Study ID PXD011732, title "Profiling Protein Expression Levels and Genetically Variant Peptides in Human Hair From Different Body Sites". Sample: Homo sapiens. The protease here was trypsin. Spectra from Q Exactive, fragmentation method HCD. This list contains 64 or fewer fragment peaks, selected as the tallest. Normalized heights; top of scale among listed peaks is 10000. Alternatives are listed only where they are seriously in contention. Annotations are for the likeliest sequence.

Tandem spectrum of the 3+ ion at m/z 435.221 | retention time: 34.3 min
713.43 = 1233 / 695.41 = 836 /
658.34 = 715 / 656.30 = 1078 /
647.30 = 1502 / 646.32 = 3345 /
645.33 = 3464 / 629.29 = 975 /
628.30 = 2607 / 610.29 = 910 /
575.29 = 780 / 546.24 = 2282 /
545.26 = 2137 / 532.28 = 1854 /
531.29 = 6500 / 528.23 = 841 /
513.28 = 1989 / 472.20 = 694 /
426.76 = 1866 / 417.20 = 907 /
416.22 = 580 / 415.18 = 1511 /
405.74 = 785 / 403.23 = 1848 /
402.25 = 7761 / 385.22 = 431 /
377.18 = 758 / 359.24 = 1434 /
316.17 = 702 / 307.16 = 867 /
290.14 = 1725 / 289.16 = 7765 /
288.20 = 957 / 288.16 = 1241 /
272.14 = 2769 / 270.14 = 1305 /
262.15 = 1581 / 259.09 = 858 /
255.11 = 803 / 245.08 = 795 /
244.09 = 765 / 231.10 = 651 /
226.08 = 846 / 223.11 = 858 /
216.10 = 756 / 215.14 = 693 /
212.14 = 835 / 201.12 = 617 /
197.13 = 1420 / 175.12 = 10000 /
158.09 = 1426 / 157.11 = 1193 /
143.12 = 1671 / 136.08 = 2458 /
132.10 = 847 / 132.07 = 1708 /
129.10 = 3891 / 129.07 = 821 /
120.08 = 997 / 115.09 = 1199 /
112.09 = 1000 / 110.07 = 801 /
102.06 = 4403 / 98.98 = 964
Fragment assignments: 175.12 is y1 | 289.16 is y2 | 402.25 is y3 | 531.29 is y4 | 645.33 is y5 | 288.16 is b2 | 546.24 is b4 | 157.11 is y1-H2O | 158.09 is y1-NH3 | 272.14 is y2-NH3 | 385.22 is y3-NH3 | 513.28 is y4-H2O | 628.30 is y5-NH3 | 270.14 is b2-H2O | 528.23 is b4-H2O | 216.10 is int NE-CO | 226.08 is int NE-H2O | 231.10 is int EE-CO | 244.09 is int NE | 259.09 is int EE | 102.06 is E immonium | 112.09 is R-NH3 immonium
Hits:
1. TK(cm)EEINELNR	moderate
2. (cm)-TKEEINELNR	very weak
Observed mass: 1302.641 Da